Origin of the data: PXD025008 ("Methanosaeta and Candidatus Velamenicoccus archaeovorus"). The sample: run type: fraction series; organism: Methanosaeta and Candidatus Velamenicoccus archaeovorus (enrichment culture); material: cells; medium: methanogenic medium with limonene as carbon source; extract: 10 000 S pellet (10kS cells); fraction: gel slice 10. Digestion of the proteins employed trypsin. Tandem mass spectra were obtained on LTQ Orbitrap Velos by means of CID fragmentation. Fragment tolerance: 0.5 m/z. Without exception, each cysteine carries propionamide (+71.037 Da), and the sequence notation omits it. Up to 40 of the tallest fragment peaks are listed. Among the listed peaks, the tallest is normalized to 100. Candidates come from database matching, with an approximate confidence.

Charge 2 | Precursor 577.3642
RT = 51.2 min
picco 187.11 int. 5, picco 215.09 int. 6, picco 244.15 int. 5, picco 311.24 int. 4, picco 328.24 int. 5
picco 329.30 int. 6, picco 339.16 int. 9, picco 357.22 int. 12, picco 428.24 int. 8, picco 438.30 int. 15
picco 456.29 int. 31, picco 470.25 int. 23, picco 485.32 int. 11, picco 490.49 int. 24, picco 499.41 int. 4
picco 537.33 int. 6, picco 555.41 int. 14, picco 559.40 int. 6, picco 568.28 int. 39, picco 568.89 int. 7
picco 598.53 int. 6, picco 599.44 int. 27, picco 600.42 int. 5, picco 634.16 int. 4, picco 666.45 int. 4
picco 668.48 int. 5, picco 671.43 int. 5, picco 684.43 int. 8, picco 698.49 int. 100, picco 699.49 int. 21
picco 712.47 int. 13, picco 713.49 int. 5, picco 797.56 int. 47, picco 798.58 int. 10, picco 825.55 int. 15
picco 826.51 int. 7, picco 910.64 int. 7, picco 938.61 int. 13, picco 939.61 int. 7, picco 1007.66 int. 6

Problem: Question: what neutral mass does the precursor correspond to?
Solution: Subtract 1.00728 from the m/z and multiply the result by 2: 1152.714 Da.

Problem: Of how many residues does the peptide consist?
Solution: Length: 11 residues.

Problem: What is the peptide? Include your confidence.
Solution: VGSLVVEPLLK (0.99)

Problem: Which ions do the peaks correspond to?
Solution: b3 = 244.15 | a4 = 329.30 | b4-H2O = 339.16 | b4 = 357.22 | b5-H2O = 438.30 | b5 = 456.29 | y4 = 470.25 | y9-H2O^2+ = 490.49 | y9^2+ = 499.41 | b6-H2O = 537.33 | b6 = 555.41 | parent-H2O^2+ = 568.28 | y5 = 599.44 | y5 isotope = 600.42 | b7-H2O = 666.45 | b7 = 684.43 | y6 = 698.49 | y6 isotope = 699.49 | y7 = 797.56 | y7 isotope = 798.58 | y8 = 910.64 | b10 = 1007.66

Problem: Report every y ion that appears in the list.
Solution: y4, y5, y6, y7, y8 and y9.

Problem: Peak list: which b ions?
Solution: b3, b4, b5, b6, b7 and b10.